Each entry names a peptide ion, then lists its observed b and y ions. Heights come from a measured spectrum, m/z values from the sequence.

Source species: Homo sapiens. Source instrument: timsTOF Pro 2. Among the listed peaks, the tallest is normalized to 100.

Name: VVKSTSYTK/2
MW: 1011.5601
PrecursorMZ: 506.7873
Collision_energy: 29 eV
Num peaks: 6
498.256 65 y_4
602.351 100 b_6
686.336 66 y_6
814.430 44 y_7
866.462 92 b_8
913.499 99 y_8

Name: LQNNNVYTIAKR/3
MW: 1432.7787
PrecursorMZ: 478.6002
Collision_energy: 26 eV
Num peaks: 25
242.150 12 b_2
244.171 8 y_4++
294.695 13 y_5++
303.214 14 y_2
356.193 9 b_3
374.251 23 y_3
376.227 8 y_6++
425.761 13 y_7++
470.236 13 b_4
482.782 11 y_8++
487.335 19 y_4
539.804 25 y_9++
584.279 17 b_5
588.383 88 y_5
596.825 41 y_10++
660.855 26 y_11++
683.347 7 b_6
751.446 100 y_6
846.410 8 b_7
850.515 29 y_7
947.458 5 b_8
964.557 7 y_8
1060.542 4 b_9
1078.600 1 y_9
1192.643 4 y_10

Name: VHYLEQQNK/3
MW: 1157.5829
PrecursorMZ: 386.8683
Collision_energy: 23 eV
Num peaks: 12
237.135 34 b_2
261.156 36 y_2
389.214 16 y_3
400.198 98 b_3
513.282 100 b_4
517.273 67 y_4
642.325 73 b_5
646.315 38 y_5
759.400 29 y_6
770.383 19 b_6
898.442 17 b_7
922.463 32 y_7

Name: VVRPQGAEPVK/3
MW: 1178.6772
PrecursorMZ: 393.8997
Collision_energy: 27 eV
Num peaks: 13
319.193 87 b_6++
343.234 100 y_3
355.245 32 b_3
413.227 48 y_8++
472.277 43 y_4
491.277 76 y_9++
540.812 92 y_10++
600.335 50 y_6
637.378 29 b_6
728.394 39 y_7
825.446 24 y_8
837.458 40 b_8
934.510 8 b_9

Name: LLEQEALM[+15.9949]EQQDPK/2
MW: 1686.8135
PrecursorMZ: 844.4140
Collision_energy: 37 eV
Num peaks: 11
356.218 52 b_3
484.277 46 b_4
487.251 82 y_4
613.319 100 b_5
615.310 29 y_5
684.356 75 b_6
891.388 75 y_7
1073.518 60 b_9
1075.509 26 y_9
1204.551 86 y_10
1332.610 45 y_11

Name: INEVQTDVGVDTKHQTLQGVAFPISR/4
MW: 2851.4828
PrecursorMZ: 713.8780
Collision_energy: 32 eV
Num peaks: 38
228.134 21 b_2
310.182 20 y_5++
357.177 55 b_3
375.235 26 y_3
456.245 18 b_4
472.288 67 y_4
487.775 36 y_9++
584.304 11 b_5
619.356 42 y_5
658.870 20 y_12++
685.352 10 b_6
690.393 100 y_6
789.462 37 y_7
791.447 18 y_14++
800.378 26 b_7
841.970 21 y_15++
846.483 32 y_8
883.439 25 b_16++
899.484 38 y_16++
939.981 13 b_17++
949.018 52 y_17++
956.468 23 b_9
974.542 58 y_9
977.529 22 y_18++
1004.011 21 b_18++
1027.063 25 y_19++
1032.521 11 b_19++
1055.537 10 b_10
1082.056 22 b_20++
1084.577 18 y_20++
1087.626 24 y_10
1117.574 23 b_21++
1135.100 26 y_21++
1188.674 17 y_11
1191.108 4 b_22++
1199.130 35 y_22++
1248.664 4 y_23++
1316.732 9 y_12

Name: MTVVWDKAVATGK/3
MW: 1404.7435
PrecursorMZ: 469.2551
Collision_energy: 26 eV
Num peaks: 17
233.095 32 b_2
305.182 30 y_3
332.164 30 b_3
376.219 61 y_4
431.232 18 b_4
475.287 43 y_5
488.267 66 y_9++
537.801 79 y_10++
546.325 26 y_6
587.335 44 y_11++
637.859 100 y_12++
674.420 33 y_7
789.446 41 y_8
860.433 11 b_7
975.526 40 y_9
1030.539 11 b_9
1074.594 11 y_10

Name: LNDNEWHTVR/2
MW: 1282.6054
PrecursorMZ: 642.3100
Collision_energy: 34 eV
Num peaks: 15
274.187 31 y_2
343.161 33 b_3
375.235 53 y_3
457.204 28 b_4
512.294 51 y_4
586.247 25 b_5
698.373 100 y_5
772.326 11 b_6
827.416 41 y_6
909.385 16 b_7
941.459 46 y_7
1010.433 12 b_8
1056.486 36 y_8
1109.501 12 b_9
1170.529 12 y_9

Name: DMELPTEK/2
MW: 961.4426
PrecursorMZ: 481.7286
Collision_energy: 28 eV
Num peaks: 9
247.075 32 b_2
276.155 31 y_2
376.117 31 b_3
377.203 22 y_3
474.256 45 y_4
587.340 69 y_5
716.383 100 y_6
816.344 10 b_7
847.423 16 y_7

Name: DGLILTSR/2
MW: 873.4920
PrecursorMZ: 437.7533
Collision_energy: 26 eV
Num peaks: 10
262.151 6 y_2
286.140 18 b_3
363.199 27 y_3
399.224 5 b_4
476.283 94 y_4
512.308 3 b_5
589.367 100 y_5
613.356 3 b_6
702.451 9 y_6
759.472 2 y_7

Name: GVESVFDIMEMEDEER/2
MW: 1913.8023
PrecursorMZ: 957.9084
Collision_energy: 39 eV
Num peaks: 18
286.140 90 b_3
304.162 70 y_2
373.172 63 b_4
472.240 82 b_5
548.231 76 y_4
619.309 79 b_6
677.274 100 y_5
734.336 57 b_7
808.314 59 y_6
847.420 74 b_8
937.357 99 y_7
978.460 29 b_9
1068.397 54 y_8
1107.503 97 b_10
1181.481 60 y_9
1238.543 30 b_11
1296.508 47 y_10
1443.577 23 y_11

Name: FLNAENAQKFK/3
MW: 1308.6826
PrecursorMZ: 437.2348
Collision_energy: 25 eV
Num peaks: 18
261.160 94 b_2
294.181 97 y_2
375.203 63 b_3
422.276 62 y_3
432.732 27 y_7++
468.251 79 y_8++
525.272 100 y_9++
550.335 100 y_4
575.282 49 b_5
581.814 61 y_10++
582.296 23 b_10++
621.372 53 y_5
689.325 22 b_6
735.415 82 y_6
760.362 52 b_7
864.457 43 y_7
935.495 45 y_8
1049.537 59 y_9

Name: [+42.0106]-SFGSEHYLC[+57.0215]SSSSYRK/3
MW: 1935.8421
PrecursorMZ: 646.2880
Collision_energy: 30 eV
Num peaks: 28
320.674 39 y_5++
334.140 15 b_3
364.190 51 y_6++
407.706 31 y_7++
421.172 26 b_4
466.277 22 y_3
482.214 48 b_8++
487.722 50 y_8++
544.264 48 y_9++
553.309 38 y_4
562.229 27 b_9++
640.341 59 y_5
687.273 10 b_6
694.325 89 y_11++
727.373 35 y_6
758.846 37 y_12++
802.362 34 y_13++
814.405 100 y_7
830.873 96 y_14++
850.337 28 b_7
895.876 27 b_15++
904.407 81 y_15++
963.421 25 b_8
974.436 50 y_8
1087.520 25 y_9
1123.451 4 b_9
1250.583 12 y_10
1471.579 15 b_13

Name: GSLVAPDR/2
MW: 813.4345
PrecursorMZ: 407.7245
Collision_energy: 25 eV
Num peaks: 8
258.145 27 b_3
290.146 10 y_2
357.213 8 b_4
387.199 53 y_3
428.250 17 b_5
458.236 47 y_4
557.304 100 y_5
670.388 34 y_6